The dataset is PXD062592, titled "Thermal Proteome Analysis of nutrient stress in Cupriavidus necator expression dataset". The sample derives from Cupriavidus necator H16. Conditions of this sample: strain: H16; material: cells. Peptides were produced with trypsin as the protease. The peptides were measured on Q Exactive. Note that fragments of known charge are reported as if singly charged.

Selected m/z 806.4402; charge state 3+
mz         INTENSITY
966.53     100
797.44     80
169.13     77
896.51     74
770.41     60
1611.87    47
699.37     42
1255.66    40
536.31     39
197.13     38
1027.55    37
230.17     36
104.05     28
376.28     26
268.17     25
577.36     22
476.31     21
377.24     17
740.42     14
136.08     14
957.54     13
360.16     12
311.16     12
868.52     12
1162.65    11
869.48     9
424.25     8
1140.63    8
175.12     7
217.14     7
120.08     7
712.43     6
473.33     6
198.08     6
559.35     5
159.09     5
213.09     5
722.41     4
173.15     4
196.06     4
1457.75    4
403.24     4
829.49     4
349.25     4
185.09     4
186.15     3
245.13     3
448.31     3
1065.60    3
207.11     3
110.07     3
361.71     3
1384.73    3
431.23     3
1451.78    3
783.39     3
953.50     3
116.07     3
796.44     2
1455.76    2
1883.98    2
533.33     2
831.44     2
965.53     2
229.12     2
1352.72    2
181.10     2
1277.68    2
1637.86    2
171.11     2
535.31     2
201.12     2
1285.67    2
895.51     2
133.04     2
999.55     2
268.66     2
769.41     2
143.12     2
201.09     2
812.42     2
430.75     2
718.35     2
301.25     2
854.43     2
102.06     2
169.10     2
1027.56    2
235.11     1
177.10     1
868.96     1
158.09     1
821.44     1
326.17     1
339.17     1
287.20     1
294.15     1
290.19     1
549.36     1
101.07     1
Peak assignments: 376.28 y(1) | 536.31 y(2) | 268.66 y(2)++ | 699.37 y(3) | 770.41 y(4) | 869.48 y(5) | 966.53 y(6) | 1065.60 y(7) | 1162.65 y(8) | 1277.68 y(9) | 377.24 b(1) | 476.31 b(2) | 577.36 b(3) | 740.42 b(4) | 797.44 b(5) | 896.51 b(6) | 1027.55 b(7) | 1140.63 b(8) | 1255.66 b(9) | 1352.72 b(10) | 1451.78 b(11) | 559.35 b(3)-H2O | 722.41 b(4)-H2O | 349.25 a(1) | 448.31 a(2) | 549.36 a(3) | 712.43 a(4) | 868.52 a(6) | 999.55 a(7) | 143.12 internal VA-CO | 169.13 internal PV-CO | 171.11 internal VA | 185.09 internal DP-CO | 197.13 internal PV | 201.12 internal VT | 207.11 internal AY-CO | 213.09 internal DP | 217.14 internal ML-CO | 229.12 internal LD | 235.11 internal AY | 245.13 internal ML | 268.17 internal PVA | 326.17 internal LDP | 360.16 internal MLD | 431.23 internal PVAY | 104.05 immonium M | 120.08 immonium F | 133.04 immonium C(cam) | 136.08 immonium Y | 230.17 intact tag
Ranked matches:
1. (tmt)-FVTYGVMLDPVPVAYC(cam)K(tmt) [99%]
Monoisotopic mass: 2416.2940 Da; Matched intensity: 83%; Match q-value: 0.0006; Source protein: Glutathione S-transferase (H16_A2861, Q0K7T3); Measured neutral mass: 2416.299 Da; Residues whose order the peaks leave open: none